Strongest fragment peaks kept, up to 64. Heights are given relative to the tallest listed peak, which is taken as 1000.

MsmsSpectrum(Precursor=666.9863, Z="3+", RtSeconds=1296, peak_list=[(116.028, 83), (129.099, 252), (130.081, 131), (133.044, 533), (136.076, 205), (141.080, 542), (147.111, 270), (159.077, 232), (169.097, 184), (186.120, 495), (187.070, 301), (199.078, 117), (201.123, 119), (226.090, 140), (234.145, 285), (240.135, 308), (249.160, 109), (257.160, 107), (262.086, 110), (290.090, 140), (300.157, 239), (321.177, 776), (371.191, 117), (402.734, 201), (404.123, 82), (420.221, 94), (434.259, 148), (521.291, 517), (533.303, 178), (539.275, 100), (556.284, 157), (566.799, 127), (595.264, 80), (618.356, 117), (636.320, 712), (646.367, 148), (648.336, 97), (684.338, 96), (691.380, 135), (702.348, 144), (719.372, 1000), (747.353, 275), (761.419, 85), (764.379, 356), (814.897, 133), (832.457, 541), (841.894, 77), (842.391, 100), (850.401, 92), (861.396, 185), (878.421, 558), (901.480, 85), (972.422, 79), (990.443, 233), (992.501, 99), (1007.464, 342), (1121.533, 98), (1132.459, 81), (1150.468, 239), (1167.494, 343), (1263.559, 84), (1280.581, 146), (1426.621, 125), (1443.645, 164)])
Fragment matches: 133.044 -> Imm-C(cam) | 136.076 -> Imm-Y | 147.111 -> y1 | 159.077 -> a2 | 187.070 -> b2 | 201.123 -> int SI | 234.145 -> y2 | 257.160 -> int AK[+57.0215] | 300.157 -> b3 | 321.177 -> y3 | 371.191 -> b4 | 404.123 -> int C[+57.0215]EN | 420.221 -> int AK[+57.0215]Y | 434.259 -> y4 | 521.291 -> y5 | 636.320 -> y6 | 691.380 -> a6 | 702.348 -> b6-17 | 719.372 -> b6 | 747.353 -> y7-17 | 764.379 -> y7 | 832.457 -> b7 | 841.894 -> y14-17^2 | 842.391 -> y14-17^2 13C | 850.401 -> y14^2 | 861.396 -> y8-17 | 878.421 -> y8 | 990.443 -> y9-17 | 1007.464 -> y9 | 1121.533 -> b9 | 1150.468 -> y10-17 | 1167.494 -> y10 | 1263.559 -> y11-17 | 1280.581 -> y11 | 1426.621 -> y12-17 | 1443.645 -> y12
Best candidate: ADLAK[+57.0215]YIC[+57.0215]ENQDSISSK
Estimated probability: 0.90
Mods: carbamidomethylation on K5 and carbamidomethylation on C8
Monoisotopic mass: 1997.9364 Da
Bonds covered: 15 of 16
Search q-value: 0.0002
Protein: Albumin (ALB, P02768)
Protein's organism: Homo sapiens
Neutral mass: 1997.937 Da

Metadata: The sample was taken from Homo sapiens. The proteins had been digested by trypsin. Data were collected on Orbitrap Exploris 480.